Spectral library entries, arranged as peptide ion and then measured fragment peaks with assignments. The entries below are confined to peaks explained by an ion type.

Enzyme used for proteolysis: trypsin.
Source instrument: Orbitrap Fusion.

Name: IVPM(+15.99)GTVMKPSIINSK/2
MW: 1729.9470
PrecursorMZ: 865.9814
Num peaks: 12
129.102 265 y_1-H2O
185.164 270 a_2
234.145 310 y_2
348.188 307 y_3
461.272 179 y_4
727.906 722 y_14-CH4SO++
758.440 845 y_7
759.903 999 y_14++
886.535 255 y_8
1017.572 312 y_9
1274.714 246 y_12
1275.709 258 y_12 13C
Assignment confidence: near certain

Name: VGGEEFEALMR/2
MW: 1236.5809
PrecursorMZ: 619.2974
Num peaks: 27
120.080 57 Imm-F
129.102 100 a_2
157.097 179 b_2
159.076 66 int GE-CO
175.119 162 y_1
187.071 182 int GE
214.119 182 b_3
241.081 36 int EE-H2O
244.093 148 int GGE
259.092 77 int EE
277.117 69 int EF
289.133 57 y_2-NH3
306.159 142 y_2
315.166 88 a_4
316.113 67 int GEE
343.161 86 b_4
373.135 101 int GGEE
419.244 135 y_3
490.281 428 y_4
766.391 762 y_6
877.424 116 y_7-H2O
895.434 597 y_7
1006.467 34 y_8-H2O
1024.473 91 y_8
1081.497 375 y_9
1120.511 47 y_10-H2O
1138.520 999 y_10
Assignment confidence: near certain

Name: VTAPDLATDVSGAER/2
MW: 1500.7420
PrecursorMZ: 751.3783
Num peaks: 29
173.128 67 a_2
175.119 118 y_1
183.113 441 b_2-H2O
185.092 100 int PD-CO
201.123 67 b_2
213.087 488 int PD
254.150 242 b_3-H2O
284.124 142 int APD
326.171 313 int PDL
369.213 158 b_4
375.199 38 y_3
397.207 184 int APDL
432.219 85 y_4
500.754 44 y_10-H2O++
519.251 256 y_5
606.797 156 y_12-H2O++
613.286 53 int PDLATD
615.803 431 y_12++
618.319 330 y_6
651.320 107 y_13++
733.348 321 y_7
834.395 855 y_8
887.424 53 y_9-H2O
905.432 999 y_9
1018.517 437 y_10
1133.543 342 y_11
1212.589 53 y_12-H2O
1230.594 664 y_12
1301.630 185 y_13
Assignment confidence: near certain

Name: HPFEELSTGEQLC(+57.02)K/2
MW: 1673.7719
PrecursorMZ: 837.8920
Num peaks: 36
129.102 80 y_1-H2O
133.043 85 Imm-C(cam)
147.112 115 y_1
217.134 140 int PF-CO
235.119 824 b_2
245.129 87 int PF
274.123 55 int LC(+57.02)
289.132 99 y_2-H2O
290.116 77 y_2-NH3
307.143 469 y_2
364.177 334 b_3-H2O
374.170 68 int PFE
420.226 86 y_3
490.727 73 b_9-H2O++
503.212 151 int PFEE
548.286 96 y_4
616.296 56 int PFEEL
734.354 110 y_6
735.346 59 b_6-H2O
753.351 65 b_6
769.363 92 y_13++
822.383 81 b_7-H2O
828.887 999 parent-H2O++
835.402 108 y_7
922.431 240 y_8
998.463 61 b_9
1035.514 124 y_9
1109.491 92 b_10-H2O
1127.498 55 b_10
1164.557 59 y_10
1237.548 154 b_11-H2O
1255.557 100 b_11
1293.603 183 y_11
1350.632 125 b_12-H2O
1440.671 278 y_12
1537.722 83 y_13
Assignment confidence: near certain